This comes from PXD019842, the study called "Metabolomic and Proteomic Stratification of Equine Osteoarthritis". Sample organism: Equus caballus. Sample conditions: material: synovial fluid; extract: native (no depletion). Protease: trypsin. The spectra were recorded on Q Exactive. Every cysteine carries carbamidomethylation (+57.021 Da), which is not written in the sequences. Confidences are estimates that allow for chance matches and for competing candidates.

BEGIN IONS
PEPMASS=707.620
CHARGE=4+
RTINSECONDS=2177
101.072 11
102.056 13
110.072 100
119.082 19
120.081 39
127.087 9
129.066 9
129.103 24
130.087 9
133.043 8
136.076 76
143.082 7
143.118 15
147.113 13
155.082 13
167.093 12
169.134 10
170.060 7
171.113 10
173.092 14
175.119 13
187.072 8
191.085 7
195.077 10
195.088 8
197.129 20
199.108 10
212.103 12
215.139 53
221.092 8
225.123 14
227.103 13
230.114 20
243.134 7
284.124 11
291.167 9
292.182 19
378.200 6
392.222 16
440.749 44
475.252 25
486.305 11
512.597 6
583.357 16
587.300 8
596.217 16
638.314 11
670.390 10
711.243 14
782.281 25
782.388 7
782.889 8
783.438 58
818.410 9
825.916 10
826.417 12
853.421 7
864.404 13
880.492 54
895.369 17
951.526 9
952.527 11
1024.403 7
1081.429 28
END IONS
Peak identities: 175.119 is y1 +R, 486.305 is y4 +PLT, 583.357 is y5 +P, 292.182 is y5^2, 670.390 is y6 +S, 783.438 is y7 +P(ox), 392.222 is y7^2, 880.492 is y8 +P, 440.749 is y8^2, 951.526 is y9 +A, 243.134 is b2 +EL, 225.123 is b2-18, 825.916 is b15-18^2, 826.417 is b15-17^2, 102.056 is a1, 215.139 is a2, 127.087 is GP-28 internal, 143.082 is AA internal, 143.118 is LG-28 internal, 155.082 is GP internal, 167.093 is GH-28 internal, 171.113 is LG internal, 195.088 is GH internal, 199.108 is PE-28 internal, 227.103 is PE internal, 284.124 is GPE internal, 101.072 is immonium Q, 110.072 is immonium H
Possible peptides:
* ELGPEQLTHHLQEVGHAAPP(ox)SPPLTR - 0.40
* something else - 0.60
Precursor neutral mass: 2826.451 Da